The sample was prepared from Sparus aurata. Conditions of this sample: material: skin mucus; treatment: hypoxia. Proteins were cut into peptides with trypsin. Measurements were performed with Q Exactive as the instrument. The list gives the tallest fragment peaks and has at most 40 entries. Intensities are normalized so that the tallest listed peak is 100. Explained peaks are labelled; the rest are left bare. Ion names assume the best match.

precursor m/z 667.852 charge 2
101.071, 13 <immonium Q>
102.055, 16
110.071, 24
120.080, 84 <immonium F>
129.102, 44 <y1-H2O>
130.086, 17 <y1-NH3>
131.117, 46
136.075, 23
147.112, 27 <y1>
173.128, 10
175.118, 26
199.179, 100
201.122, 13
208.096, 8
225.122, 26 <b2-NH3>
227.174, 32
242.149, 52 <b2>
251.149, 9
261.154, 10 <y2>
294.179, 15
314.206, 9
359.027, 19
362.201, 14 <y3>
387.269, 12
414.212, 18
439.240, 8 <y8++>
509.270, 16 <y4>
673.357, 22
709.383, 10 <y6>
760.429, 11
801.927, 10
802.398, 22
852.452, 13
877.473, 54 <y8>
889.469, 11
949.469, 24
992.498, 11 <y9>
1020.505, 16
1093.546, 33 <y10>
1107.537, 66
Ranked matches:
  LQTDPASLFTNK (0.99)
PTMs: none
Bonds covered: 8 of 11
Source protein: arylamine N-acetyltransferase (NAT1, A0A671XAB8)